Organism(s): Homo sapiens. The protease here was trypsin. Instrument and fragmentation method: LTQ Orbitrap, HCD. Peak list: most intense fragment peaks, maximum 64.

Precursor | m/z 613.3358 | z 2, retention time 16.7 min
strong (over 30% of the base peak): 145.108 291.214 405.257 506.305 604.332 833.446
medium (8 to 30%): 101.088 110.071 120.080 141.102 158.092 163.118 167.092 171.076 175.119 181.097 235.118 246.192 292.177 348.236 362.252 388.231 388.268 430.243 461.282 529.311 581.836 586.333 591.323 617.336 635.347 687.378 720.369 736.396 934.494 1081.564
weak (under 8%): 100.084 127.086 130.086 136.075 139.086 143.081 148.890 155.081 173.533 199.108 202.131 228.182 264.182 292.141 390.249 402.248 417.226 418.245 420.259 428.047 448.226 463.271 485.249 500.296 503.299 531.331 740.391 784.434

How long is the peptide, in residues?
8 residues in total.

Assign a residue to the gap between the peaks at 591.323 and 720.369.
The gap is 129.046, which matches glutamate (E), residue mass 129.043.

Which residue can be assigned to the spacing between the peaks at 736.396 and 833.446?
The match is proline (P): gap 97.050, residue mass 97.053.

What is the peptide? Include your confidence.
[iTRAQ4plex]-FTPTETNK[iTRAQ4plex]
Match confidence: almost certain, 99%

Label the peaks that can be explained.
{"y1": 291.214, "y2": 405.257, "y3": 506.305, "y4": 635.347, "y5": 736.396, "y6": 833.446, "y6 2+": 417.226, "y7": 934.494, "b1": 292.177, "b4": 591.323, "b5": 720.369, "y2-NH3": 388.231, "y4-H2O": 617.336, "a1": 264.182, "precursor-H2O 2+": 604.332, "internal TP-H2O": 181.097, "internal TP": 199.108, "Imm-F": 120.080, "cleaved tag": 145.108}

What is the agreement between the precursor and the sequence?
Computed m/z 613.3370, giving -1.9 ppm error.

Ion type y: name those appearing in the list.
y1, y2, y3, y4, y5, y6 and y7.